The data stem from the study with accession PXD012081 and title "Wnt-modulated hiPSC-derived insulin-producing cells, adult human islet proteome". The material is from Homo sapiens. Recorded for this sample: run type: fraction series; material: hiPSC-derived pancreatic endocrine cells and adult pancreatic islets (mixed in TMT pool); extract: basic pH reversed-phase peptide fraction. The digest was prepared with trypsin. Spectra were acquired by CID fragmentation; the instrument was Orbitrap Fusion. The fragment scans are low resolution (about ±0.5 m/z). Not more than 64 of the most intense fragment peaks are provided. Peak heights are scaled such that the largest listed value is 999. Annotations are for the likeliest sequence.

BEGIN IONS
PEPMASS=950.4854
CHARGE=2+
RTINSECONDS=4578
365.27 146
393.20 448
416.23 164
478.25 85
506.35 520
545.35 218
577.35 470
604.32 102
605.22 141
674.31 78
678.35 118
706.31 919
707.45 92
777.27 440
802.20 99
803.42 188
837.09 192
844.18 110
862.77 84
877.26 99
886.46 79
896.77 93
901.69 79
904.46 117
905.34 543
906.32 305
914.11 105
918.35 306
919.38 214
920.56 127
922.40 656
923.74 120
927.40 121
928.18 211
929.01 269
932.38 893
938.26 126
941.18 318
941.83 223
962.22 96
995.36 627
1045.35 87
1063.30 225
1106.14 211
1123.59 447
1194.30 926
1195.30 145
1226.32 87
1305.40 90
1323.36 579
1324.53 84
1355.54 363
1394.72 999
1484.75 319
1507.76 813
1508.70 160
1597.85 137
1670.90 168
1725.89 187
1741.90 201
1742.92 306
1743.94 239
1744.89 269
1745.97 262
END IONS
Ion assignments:
m/z 416.23: y3 +LQR
m/z 545.35: y4 +E
m/z 674.31: y5 +E
m/z 837.09: y6 +Y
m/z 938.26: y7 +T
m/z 995.36: y8 +G
m/z 1123.59: y9 +Q
m/z 1194.30: y10 +A
m/z 1323.36: y11 +E
m/z 1394.72: y12 +A
m/z 1507.76: y13 +L
m/z 393.20: b1 +(tmt)-Y
m/z 506.35: b2 +L
m/z 577.35: b3 +A
m/z 706.31: b4 +E
m/z 777.27: b5 +A
m/z 905.34: b6 +Q
m/z 962.22: b7 +G
m/z 1063.30: b8 +T
m/z 1226.32: b9 +Y
m/z 1355.54: b10 +E
m/z 1484.75: b11 +E
m/z 1597.85: b12 +L
m/z 1725.89: b13 +Q
m/z 1045.35: b8-H2O
m/z 365.27: a1
m/z 478.25: a2
m/z 678.35: a4
m/z 877.26: a6
m/z 941.18: parent-H2O(2+)
m/z 707.45: b4+i
m/z 906.32: b6+i
m/z 1195.30: y10+i
m/z 1324.53: y11+i
m/z 1508.70: y13+i
Proposed sequence: (tmt)-YLAEAQGTYEELQR [confident]
Elemental formula: C81[13C]4H131N20[15N]O28; Backbone bonds with an ion: 13 of 13; Precursor neutral mass: 1898.956 Da